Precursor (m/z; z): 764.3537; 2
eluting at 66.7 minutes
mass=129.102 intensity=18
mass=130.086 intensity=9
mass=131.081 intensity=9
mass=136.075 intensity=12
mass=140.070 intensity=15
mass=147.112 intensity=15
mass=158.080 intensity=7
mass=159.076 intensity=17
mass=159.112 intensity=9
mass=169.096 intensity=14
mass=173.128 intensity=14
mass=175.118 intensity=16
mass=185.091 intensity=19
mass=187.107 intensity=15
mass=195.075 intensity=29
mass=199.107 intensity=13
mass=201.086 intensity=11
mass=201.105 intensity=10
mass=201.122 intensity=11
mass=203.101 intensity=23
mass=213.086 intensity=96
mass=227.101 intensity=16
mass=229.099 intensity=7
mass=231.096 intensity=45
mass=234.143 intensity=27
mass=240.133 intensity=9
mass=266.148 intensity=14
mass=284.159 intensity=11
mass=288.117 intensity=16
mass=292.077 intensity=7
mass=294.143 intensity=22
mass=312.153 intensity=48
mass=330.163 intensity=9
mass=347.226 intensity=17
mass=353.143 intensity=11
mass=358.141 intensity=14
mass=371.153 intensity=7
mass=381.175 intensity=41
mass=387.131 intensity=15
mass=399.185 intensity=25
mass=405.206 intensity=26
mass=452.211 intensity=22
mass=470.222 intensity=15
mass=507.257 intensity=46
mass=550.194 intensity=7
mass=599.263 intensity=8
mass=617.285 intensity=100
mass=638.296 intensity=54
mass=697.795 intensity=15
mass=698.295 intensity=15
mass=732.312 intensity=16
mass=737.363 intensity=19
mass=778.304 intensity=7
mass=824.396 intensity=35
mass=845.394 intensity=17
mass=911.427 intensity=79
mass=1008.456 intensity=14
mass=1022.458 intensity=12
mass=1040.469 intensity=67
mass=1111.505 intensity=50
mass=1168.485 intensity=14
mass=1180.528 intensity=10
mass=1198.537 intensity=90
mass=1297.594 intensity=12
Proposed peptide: ETVSAESSVMC(cam)LSK (99%)
PTMs: carbamidomethylation on C11
Calculated mass: 1526.6956 Da
Precursor error: -1.8 ppm
Intensity explained: 64%
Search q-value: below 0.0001
Residues the ladder does not order: E1-T2
Annotated peaks: 129.10 (y(1)-H2O+), 130.09 (y(1)-NH3+), 131.08 (int. SA-CO), 147.11 (y(1)+), 159.08 (int. SA), 159.11 (int. VS-CO), 169.10 (int. VS-H2O), 173.13 (int. TV-CO), 187.11 (int. VS), 201.09 (int. AE), 201.12 (int. TV), 203.10 (a(2)+), 213.09 (b(2)-H2O+), 231.10 (b(2)+), 234.14 (y(2)+), 288.12 (int. SAE), 292.08 (int. MC(cam)), 312.15 (b(3)-H2O+), 330.16 (b(3)+), 347.23 (y(3)+), 399.19 (b(4)-H2O+), 470.22 (b(5)-H2O+), 507.26 (y(4)+), 599.26 (b(6)-H2O+), 638.30 (y(5)+), 737.36 (y(6)+), 824.40 (y(7)+), 911.43 (y(8)+), 1022.46 (y(9)-H2O+), 1040.47 (y(9)+), 1111.51 (y(10)+), 1180.53 (y(11)-H2O+), 1198.54 (y(11)+), 1297.59 (y(12)+)
Likely co-fragmented peptide: MPEC(cam)YLDPDTER/2 at m/z 763.32, with 175.12 (y(1)+), 229.10 (b(2)+), 358.14 (b(3)+), 405.21 (y(3)+), 617.29 (y(5)+), 732.31 (y(6)+), 845.39 (y(7)+), 1008.46 (y(8)+), 1168.49 (y(9)+)

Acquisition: Sampled organism(s): Sparus aurata. Experimental condition: material: skin mucus; treatment: hypoxia. enzyme=trypsin. Run on Q Exactive.